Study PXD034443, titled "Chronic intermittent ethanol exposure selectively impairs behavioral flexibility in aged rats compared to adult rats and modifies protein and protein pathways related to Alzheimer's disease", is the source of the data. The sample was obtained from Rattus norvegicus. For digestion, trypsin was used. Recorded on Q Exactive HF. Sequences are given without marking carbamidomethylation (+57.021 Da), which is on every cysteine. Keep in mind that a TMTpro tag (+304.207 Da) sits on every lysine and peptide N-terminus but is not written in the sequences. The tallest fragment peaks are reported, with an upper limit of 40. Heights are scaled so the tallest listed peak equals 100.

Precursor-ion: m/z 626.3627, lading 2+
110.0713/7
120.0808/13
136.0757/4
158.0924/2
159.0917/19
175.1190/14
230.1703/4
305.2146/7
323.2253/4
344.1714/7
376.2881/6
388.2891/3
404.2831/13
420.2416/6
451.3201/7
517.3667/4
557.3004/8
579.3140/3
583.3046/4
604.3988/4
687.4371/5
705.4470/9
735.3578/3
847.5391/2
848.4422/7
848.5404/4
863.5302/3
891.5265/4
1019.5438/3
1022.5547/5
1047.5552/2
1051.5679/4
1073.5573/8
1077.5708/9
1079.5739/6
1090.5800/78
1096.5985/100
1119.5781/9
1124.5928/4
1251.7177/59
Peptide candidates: {"VLSTWWR": "99%"}
Chemical formula: C54[13C]7H91N13[15N]2O13; Theoretical neutral mass: 1250.7096 Da; Precursor mass error: +1.0 ppm; Share of listed intensity explained: 36%; Cleavages seen: 6 of 6; Precursor neutral mass: 1250.711 Da; Stretches of unproven order: none
Peak identities:
175.1190,y1
735.3578,y5
848.4422,y6
404.2831,b1
517.3667,b2
604.3988,b3
705.4470,b4
891.5265,b5
158.0924,y1-NH3
344.1714,y2-NH3
687.4371,b4-H2O
376.2881,a1
863.5302,a5
1251.7177,precursor
159.0917,imm W
305.2146,whole tag